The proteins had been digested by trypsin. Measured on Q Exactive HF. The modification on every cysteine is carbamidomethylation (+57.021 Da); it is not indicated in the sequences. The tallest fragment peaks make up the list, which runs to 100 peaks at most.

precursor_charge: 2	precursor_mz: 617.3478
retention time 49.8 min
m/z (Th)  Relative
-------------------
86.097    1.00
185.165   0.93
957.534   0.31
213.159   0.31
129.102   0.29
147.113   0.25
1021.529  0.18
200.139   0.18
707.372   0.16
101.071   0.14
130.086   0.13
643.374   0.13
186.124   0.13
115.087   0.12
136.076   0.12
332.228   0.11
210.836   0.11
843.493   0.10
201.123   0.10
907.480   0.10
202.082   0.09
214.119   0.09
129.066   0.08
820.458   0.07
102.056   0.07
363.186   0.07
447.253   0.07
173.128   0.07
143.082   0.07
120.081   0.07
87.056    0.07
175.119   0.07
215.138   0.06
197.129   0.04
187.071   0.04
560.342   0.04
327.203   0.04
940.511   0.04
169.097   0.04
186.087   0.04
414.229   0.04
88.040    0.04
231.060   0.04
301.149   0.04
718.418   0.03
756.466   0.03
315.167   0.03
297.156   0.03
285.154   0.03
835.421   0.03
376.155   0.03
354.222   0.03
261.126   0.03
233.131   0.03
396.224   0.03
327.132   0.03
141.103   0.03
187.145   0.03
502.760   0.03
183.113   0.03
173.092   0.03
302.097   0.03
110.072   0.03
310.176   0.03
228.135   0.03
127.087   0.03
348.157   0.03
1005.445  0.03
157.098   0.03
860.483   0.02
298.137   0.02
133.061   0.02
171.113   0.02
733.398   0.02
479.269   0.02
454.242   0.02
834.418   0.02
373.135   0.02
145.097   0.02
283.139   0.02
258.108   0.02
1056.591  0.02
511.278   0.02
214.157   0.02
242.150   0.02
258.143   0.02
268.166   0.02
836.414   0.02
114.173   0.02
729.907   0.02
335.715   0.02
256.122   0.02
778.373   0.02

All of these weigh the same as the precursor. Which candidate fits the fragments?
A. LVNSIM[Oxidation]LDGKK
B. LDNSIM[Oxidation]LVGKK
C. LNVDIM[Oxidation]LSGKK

It's A: LVNSIM[Oxidation]LDGKK.

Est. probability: 0.99
Marked peaks: 86.10 [Imm-L/I] | 87.06 [Imm-N] | 88.04 [Imm-D] | 129.10 [y1-H2O] | 130.09 [y1-NH3] | 147.11 [y1] | 173.13 [internal SI-CO] | 183.11 [internal SI-H2O] | 185.17 [a2] | 186.12 [internal GK] | 201.12 [internal SI] | 202.08 [internal NS] | 213.16 [b2] | 214.12 [internal VN] | 233.13 [internal IM[Oxidation]-CO] | 261.13 [internal IM[Oxidation]] | 283.14 [internal VNS-H2O] | 297.16 [internal NSI-H2O] | 301.15 [internal VNS] | 310.18 [b3-NH3] | 315.17 [internal NSI] | 327.20 [b3] | 332.23 [y3] | 348.16 [internal SIM[Oxidation]] | 376.16 [internal M[Oxidation]LD] | 396.22 [b4-H2O] | 414.23 [b4] | 447.25 [y4] | 454.24 [y8++] | 479.27 [y9-CH4SO++] | 502.76 [y9-NH3++] | 511.28 [y9++] | 560.34 [y5] | 643.37 [y6-CH4SO] | 707.37 [y6] | 820.46 [y7] | 843.49 [y8-CH4SO] | 907.48 [y8] | 957.53 [y9-CH4SO] | 1021.53 [y9]